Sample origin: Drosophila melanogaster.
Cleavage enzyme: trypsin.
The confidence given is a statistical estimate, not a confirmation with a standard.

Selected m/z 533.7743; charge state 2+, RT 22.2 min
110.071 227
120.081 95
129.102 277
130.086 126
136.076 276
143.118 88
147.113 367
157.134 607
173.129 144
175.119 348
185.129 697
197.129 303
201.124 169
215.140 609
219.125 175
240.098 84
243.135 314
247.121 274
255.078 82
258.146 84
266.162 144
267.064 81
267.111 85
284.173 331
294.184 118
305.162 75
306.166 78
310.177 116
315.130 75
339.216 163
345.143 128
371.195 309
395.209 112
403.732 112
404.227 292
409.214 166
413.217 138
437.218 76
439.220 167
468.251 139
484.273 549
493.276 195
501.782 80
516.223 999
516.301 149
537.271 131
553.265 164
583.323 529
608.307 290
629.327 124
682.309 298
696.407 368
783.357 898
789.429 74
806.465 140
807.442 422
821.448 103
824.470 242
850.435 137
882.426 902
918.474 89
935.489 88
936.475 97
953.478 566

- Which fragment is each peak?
  147.11 → y1
439.22 → y3
553.27 → y4
682.31 → y5
783.36 → y6
882.43 → y7
185.13 → b2
129.10 → y1-H2O
130.09 → y1-NH3
258.15 → y2-H2O
157.13 → a2
345.14 → int TEN
136.08 → immonium Y

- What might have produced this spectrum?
  LAVTENYEK
How sure: 99%
Alternatives: none found